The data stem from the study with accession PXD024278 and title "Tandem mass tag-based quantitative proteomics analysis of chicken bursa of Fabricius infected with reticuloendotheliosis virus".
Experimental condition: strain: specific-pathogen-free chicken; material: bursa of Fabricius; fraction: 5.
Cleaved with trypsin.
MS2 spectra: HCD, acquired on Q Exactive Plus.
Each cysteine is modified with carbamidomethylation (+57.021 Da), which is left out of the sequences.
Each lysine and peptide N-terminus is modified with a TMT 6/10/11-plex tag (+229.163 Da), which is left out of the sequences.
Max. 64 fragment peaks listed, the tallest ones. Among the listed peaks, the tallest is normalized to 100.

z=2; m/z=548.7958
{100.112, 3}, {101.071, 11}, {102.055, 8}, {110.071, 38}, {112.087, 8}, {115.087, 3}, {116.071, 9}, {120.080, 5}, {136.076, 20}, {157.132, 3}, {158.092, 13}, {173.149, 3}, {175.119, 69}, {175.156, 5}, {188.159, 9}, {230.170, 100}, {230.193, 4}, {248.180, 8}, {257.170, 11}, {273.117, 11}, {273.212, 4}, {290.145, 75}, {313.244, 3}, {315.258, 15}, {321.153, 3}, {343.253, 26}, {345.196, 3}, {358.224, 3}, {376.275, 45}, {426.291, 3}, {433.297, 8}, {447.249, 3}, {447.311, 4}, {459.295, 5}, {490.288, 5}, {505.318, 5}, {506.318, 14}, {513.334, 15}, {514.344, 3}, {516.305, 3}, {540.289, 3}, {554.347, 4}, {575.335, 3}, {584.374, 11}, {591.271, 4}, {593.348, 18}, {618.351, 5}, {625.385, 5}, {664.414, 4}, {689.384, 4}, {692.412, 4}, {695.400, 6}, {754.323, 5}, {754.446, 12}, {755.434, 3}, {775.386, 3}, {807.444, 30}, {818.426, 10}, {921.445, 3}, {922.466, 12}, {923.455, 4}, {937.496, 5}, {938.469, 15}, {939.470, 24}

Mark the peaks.
immonium R-NH3	112.087
immonium Y	136.076
y1-NH3	158.092
y1	175.119
tag ion	230.170
y2-NH3	273.117
y2	290.145
a1	315.258
b1	343.253
b2	506.318
b3-H2O	575.335
y5	591.271
b3	593.348
b4	692.412
b5	807.444
b6	922.466

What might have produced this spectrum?
LYSVDDR
Confidence: almost certain, 99%
Not ruled out: none in contention

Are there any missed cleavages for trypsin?
There are none.

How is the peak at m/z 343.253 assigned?
What appears at m/z 343.253 is b1, namely the first residue (L), charge 1+.

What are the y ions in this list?
y1, y2 and y5.

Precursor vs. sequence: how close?
Calculated m/z 548.7954 implies an error of +0.7 ppm.